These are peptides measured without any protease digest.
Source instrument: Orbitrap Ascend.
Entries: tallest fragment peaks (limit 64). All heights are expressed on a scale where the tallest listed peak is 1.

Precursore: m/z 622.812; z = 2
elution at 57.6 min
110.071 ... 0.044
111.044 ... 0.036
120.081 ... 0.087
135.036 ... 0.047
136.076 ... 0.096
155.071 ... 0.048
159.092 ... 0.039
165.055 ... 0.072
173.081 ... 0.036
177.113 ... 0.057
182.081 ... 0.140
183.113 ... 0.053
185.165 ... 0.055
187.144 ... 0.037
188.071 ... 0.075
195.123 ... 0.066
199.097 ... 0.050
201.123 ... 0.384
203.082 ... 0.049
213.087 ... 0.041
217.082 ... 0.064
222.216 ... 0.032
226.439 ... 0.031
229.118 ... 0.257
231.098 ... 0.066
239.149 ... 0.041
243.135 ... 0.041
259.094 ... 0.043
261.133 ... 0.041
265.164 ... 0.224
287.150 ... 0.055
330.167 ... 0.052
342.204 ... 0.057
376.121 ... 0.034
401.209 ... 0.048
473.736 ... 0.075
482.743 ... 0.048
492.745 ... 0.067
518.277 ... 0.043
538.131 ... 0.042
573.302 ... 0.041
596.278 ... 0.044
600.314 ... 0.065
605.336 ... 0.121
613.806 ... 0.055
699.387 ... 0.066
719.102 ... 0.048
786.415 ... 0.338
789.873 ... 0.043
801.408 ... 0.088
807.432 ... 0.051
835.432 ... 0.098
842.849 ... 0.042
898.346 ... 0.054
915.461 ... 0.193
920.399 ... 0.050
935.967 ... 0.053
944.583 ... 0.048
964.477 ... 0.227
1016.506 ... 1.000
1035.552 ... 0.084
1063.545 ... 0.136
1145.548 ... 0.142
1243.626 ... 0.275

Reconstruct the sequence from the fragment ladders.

The uncharged mass of the precursor at m/z 622.812 (2+) is 1243.609 Da.

y series read C-terminus first; origin at water plus a proton (19.018):
y1 182.081: +163.063 = Y
y? 600.314: +418.233 = an unread stretch
y? 699.387: +99.073 = V
y? 786.415: +87.028 = S
y? 915.461: +129.046 = E
y? 1016.506: +101.045 = T
y? 1145.548: +129.042 = E
How far from the last y ion to MH+? 99.07 = V

For the b series, read from the N-terminus and start from a proton (1.007):
b2 229.118: +228.111 = maybe D + L/I, or E + V, or M + P; order not shown
b3 330.167: +101.049 = T
b? 801.408: +471.241 = an unread stretch
b? 964.477: +163.069 = Y
b? 1063.545: +99.068 = V
Interval from the last b ion to the full peptide (MH+ less H2O): 163.06 = Y

Between the cleavages of b 801.408 and y 600.314, by the precursor mass: 156.10 = R

The peptide that matches is VETESVRYVY, with a calculated mass of 1243.608 Da.

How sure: 0.99
Identified fragments:
y8: 1016.51
a2: 201.12
y6: 786.42
b2: 229.12
b8: 964.48
y7: 915.46
y9: 1145.55
y1: 182.08
b9: 1063.55
immonium Y: 136.08
b7: 801.41
a9: 1035.55
b8-H2O++: 473.74
internal ET: 231.10
y5: 699.39
y4: 600.31
internal ES: 217.08
precursor-H2O++: 613.81
b3: 330.17
b7++: 401.21
b8++: 482.74
internal ET-H2O: 213.09